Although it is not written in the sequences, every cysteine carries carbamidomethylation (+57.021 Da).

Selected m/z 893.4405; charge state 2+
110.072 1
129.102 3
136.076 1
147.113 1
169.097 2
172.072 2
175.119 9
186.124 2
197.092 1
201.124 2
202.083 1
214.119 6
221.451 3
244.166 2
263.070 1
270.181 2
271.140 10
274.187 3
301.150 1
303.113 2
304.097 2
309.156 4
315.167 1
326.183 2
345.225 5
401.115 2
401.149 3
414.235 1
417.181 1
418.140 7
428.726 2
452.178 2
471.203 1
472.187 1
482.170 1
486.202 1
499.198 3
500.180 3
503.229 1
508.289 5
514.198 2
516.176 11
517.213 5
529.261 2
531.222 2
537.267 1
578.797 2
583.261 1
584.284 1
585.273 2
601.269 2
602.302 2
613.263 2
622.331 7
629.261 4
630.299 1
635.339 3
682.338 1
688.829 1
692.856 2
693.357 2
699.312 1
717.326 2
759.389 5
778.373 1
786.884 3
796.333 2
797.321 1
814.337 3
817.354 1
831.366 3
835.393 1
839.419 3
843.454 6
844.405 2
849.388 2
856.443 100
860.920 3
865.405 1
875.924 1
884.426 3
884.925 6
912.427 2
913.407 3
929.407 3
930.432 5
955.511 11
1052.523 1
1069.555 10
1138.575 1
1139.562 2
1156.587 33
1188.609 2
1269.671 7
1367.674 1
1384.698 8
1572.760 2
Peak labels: 175.119 y1, 274.187 y2, 345.225 y3, 508.289 y4, 622.331 y5, 759.389 y6, 856.443 y7, 955.511 y8, 1069.555 y9, 1156.587 y10, 578.797 y10++, 1269.671 y11, 635.339 y11++, 1384.698 y12, 692.856 y12++, 1572.760 y14, 786.884 y14++, 214.119 b2, 271.140 b3, 517.213 b5, 717.326 b7, 831.366 b8, 930.432 b9, 839.419 y7-NH3, 1052.523 y9-NH3, 1138.575 y10-H2O, 1139.562 y10-NH3, 1367.674 y12-NH3, 778.373 y14-NH3++, 835.393 y15-NH3++, 197.092 b2-NH3, 499.198 b5-H2O, 500.180 b5-NH3, 613.263 b6-NH3, 699.312 b7-H2O, 814.337 b8-NH3, 912.427 b9-H2O, 913.407 b9-NH3, 186.124 a2, 884.426 prec-H2O++, 884.925 prec-NH3++, 172.072 internal-NG, 201.124 internal-IS, 202.083 internal-SN, 301.150 internal-SNV, 303.113 internal-NGM, 304.097 internal-GMD, 315.167 internal-ISN, 414.235 internal-ISNV, 417.181 internal-GMDI, 418.140 internal-NGMD, 583.261 internal-PHNYA, 110.072 imm. H, 136.076 imm. Y, 693.357 y12++ 13C
Match: VNGMDISNVPHNYAVR
ID confidence: 0.99
Mods: none | Formula: C76H120N24O24S | Error: +2.0 ppm | Cleavages seen: 14 of 15 | Neutral mass: 1784.866 Da | Residues the ladder does not order: V1-N2

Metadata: The biological material was derived from Homo sapiens. Conditions of this sample: material: bladder tissue; method: LC-MS/MS, Q Exactive HF. Digestion: trypsin. These are HCD spectra.